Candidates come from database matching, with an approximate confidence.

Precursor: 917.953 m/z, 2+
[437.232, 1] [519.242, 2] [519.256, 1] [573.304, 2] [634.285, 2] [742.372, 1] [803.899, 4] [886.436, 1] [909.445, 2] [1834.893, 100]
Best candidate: LDQAFDEIIRDQSER (90%)
Elemental formula: C77H123N23O29
Share of listed intensity explained: 97%
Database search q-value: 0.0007
From protein: FeaR-family transcriptional regulator (CCNA_00750, A0A0H3C670)
Location: 266-280
Species: Caulobacter vibrioides
Observed mass: 1833.891 Da
Order not fixed by the main ion series: L1-D2, Q3-D6, E7-R10, Q12-R15
Peak identities: 519.256: y4, 573.304: y9++, 634.285: y5, 803.899: y13++, 886.436: y7-NH3, 909.445: precursor-NH3++, 1834.893: precursor

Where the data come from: Organism of origin: Caulobacter vibrioides NA1000. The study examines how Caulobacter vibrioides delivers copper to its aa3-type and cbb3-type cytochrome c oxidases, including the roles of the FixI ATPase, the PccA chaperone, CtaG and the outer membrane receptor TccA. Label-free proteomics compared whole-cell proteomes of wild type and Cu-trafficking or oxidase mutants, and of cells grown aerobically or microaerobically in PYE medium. Digested with trypsin. Acquisition was done on timsTOF Pro.